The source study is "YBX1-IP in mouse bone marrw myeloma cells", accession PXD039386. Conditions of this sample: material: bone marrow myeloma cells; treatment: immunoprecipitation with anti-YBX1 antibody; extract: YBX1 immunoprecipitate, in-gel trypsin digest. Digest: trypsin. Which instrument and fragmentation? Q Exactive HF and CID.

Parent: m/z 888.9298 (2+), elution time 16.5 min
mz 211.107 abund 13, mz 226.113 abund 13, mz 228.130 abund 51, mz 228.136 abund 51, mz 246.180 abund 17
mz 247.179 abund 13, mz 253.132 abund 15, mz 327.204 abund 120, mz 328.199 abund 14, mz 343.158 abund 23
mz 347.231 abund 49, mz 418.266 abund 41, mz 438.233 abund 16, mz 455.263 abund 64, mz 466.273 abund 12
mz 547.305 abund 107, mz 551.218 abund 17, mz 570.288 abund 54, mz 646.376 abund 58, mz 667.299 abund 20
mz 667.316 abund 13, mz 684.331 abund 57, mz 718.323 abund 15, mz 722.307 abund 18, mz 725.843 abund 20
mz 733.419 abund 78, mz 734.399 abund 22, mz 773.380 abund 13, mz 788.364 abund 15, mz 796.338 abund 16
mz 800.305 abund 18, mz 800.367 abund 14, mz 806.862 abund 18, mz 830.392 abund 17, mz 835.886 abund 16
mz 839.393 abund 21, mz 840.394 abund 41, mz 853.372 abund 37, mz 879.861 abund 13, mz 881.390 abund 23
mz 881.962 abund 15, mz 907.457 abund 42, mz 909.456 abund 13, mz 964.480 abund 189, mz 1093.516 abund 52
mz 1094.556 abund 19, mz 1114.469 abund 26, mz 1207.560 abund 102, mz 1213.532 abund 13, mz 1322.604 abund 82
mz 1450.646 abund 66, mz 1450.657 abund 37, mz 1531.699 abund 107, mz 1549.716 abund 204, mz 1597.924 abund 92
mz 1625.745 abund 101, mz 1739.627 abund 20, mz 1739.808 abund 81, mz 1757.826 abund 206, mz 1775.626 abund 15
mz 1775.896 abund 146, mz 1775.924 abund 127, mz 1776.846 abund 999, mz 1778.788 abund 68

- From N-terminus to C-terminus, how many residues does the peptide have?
  16 amino acid residues.

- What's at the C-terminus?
  K = lysine.

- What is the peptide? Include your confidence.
  VQVQDNEGC[Propionamide]SVEATVK (confidence 90%)

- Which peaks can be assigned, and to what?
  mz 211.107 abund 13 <b2-NH3>, mz 226.113 abund 13 <unknown>, mz 228.130 abund 51 <unknown>, mz 228.136 abund 51 <b2>, mz 246.180 abund 17 <y2>
mz 247.179 abund 13 <unknown>, mz 253.132 abund 15 <unknown>, mz 327.204 abund 120 <b3>, mz 328.199 abund 14 <unknown>, mz 343.158 abund 23 <unknown>
mz 347.231 abund 49 <y3>, mz 418.266 abund 41 <y4>, mz 438.233 abund 16 <b4-NH3>, mz 455.263 abund 64 <b4>, mz 466.273 abund 12 <unknown>
mz 547.305 abund 107 <y5>, mz 551.218 abund 17 <unknown>, mz 570.288 abund 54 <b5>, mz 646.376 abund 58 <y6>, mz 667.299 abund 20 <b6-NH3>
mz 667.316 abund 13 <unknown>, mz 684.331 abund 57 <b6>, mz 718.323 abund 15 <unknown>, mz 722.307 abund 18 <unknown>, mz 725.843 abund 20 <unknown>
mz 733.419 abund 78 <y7>, mz 734.399 abund 22 <unknown>, mz 773.380 abund 13 <unknown>, mz 788.364 abund 15 <unknown>, mz 796.338 abund 16 <b7-NH3>
mz 800.305 abund 18 <unknown>, mz 800.367 abund 14 <unknown>, mz 806.862 abund 18 <unknown>, mz 830.392 abund 17 <y15-H2O²⁺>, mz 835.886 abund 16 <unknown>
mz 839.393 abund 21 <y15²⁺>, mz 840.394 abund 41 <unknown>, mz 853.372 abund 37 <b8-NH3>, mz 879.861 abund 13 <unknown>, mz 881.390 abund 23 <unknown>
mz 881.962 abund 15 <unknown>, mz 907.457 abund 42 <y8>, mz 909.456 abund 13 <unknown>, mz 964.480 abund 189 <y9>, mz 1093.516 abund 52 <y10>
mz 1094.556 abund 19 <unknown>, mz 1114.469 abund 26 <unknown>, mz 1207.560 abund 102 <y11>, mz 1213.532 abund 13 <b11-NH3>, mz 1322.604 abund 82 <y12>
mz 1450.646 abund 66 <y13>, mz 1450.657 abund 37 <unknown>, mz 1531.699 abund 107 <unknown>, mz 1549.716 abund 204 <y14>, mz 1597.924 abund 92 <unknown>
mz 1625.745 abund 101 <unknown>, mz 1739.627 abund 20 <unknown>, mz 1739.808 abund 81 <unknown>, mz 1757.826 abund 206 <unknown>, mz 1775.626 abund 15 <unknown>
mz 1775.896 abund 146 <unknown>, mz 1775.924 abund 127 <unknown>, mz 1776.846 abund 999 <p>, mz 1778.788 abund 68 <unknown>

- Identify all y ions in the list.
  y2, y3, y4, y5, y6, y7, y8, y9, y10, y11, y12, y13, y14 and y15.

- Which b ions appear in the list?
  b2, b3, b4, b5 and b6.

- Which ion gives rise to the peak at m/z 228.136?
  m/z 228.136 is b2: the first 2 residues (VQ), charge 1+.